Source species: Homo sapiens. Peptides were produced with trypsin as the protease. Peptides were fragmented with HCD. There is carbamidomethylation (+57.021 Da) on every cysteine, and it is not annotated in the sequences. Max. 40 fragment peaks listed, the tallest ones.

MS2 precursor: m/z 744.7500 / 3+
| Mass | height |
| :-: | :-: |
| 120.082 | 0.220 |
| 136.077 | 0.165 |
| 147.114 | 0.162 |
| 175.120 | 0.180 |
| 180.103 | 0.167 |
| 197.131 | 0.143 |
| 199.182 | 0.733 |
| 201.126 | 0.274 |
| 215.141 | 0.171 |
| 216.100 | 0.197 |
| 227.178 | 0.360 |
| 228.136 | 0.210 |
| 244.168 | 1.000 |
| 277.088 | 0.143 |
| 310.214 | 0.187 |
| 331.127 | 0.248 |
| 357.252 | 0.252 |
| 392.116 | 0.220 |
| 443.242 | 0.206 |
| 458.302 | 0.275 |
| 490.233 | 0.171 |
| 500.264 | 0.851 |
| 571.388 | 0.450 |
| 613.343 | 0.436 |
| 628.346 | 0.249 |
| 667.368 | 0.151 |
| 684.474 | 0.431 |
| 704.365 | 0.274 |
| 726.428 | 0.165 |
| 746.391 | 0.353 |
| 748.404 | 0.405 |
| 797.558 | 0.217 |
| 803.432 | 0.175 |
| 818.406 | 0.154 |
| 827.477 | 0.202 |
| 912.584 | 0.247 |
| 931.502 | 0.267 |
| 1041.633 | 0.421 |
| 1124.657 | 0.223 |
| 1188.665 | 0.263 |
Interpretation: LLSQDFVQIM[+15.9949]EDIILTLPK - 99%
PTMs: oxidation on M10; Matched intensity: 65%; Protein's organism: Homo sapiens; Precursor neutral mass: 2231.228 Da; Residues whose order the peaks leave open: S3-F6
Fragment annotation: 120.08 imm F, 147.11 y1+, 197.13 internal LT-H2O, 199.18 a2+, 201.13 internal LS, 215.14 internal LT, 216.10 internal SQ, 227.18 b2+, 228.14 internal VQ, 244.17 y2+, 277.09 internal M[+15.9949]E, 331.13 internal SQD, 357.25 y3+, 392.12 internal M[+15.9949]ED, 458.30 y4+, 490.23 internal QDFV, 571.39 y5+, 684.47 y6+, 704.37 b6+, 797.56 y7+, 803.43 b7+, 912.58 y8+, 931.50 b8+, 1041.63 y9+, 1188.67 y10+